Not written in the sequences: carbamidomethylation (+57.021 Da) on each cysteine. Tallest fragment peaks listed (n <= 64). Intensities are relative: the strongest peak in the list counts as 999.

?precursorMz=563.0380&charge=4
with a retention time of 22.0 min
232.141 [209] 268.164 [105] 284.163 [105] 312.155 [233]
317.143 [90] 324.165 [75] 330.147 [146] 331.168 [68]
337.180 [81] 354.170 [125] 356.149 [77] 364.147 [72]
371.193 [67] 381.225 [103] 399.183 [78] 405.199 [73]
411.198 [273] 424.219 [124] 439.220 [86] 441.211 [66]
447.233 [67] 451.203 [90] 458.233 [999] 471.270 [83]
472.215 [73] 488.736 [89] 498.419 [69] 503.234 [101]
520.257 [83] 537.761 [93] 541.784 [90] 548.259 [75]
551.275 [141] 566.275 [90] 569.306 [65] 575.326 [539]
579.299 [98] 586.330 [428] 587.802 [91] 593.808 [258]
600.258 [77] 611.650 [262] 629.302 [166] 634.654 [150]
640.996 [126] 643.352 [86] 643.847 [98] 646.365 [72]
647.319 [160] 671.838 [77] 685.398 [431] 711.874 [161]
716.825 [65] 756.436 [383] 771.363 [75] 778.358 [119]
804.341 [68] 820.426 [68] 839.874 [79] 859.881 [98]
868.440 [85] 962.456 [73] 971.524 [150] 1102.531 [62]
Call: ESLSPGQQHVSQNTAVKPEGR
Confidence: firm, 99%
Chemical formula: C93H153N31O34; Calculated monoisotopic mass: 2248.1196 Da; Error: +1.5 ppm; Bond coverage: 11 of 20; Observed mass: 2248.123 Da
Identified fragments:
m/z 232.14: y2+
m/z 312.16: b3-H2O+
m/z 324.17: int HVS
m/z 399.18: b4-H2O+
m/z 411.20: int PGQQ
m/z 441.21: y4-NH3+
m/z 451.20: int GQQH
m/z 458.23: y4+
m/z 541.78: y10-NH3++
m/z 548.26: int PGQQH
m/z 569.31: y5-NH3+
m/z 579.30: y16+++
m/z 586.33: y5+
m/z 593.81: y11++
m/z 611.65: y17+++
m/z 643.35: y12++
m/z 685.40: y6+
m/z 711.87: y13++
m/z 756.44: y7+
m/z 868.44: y16++
m/z 971.52: y9+
Probable co-eluting peptide: SASPPAAPADSSAPPHPK [z=3] - y3+ 381.23, y5+ 575.33, y6+ 646.37, y8+ 820.43

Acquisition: The sample material stems from Arabidopsis thaliana. Experimental condition: extract: IgG bead affinity purification, in-gel tryptic digest. The protease here was trypsin. Spectra were acquired on maXis.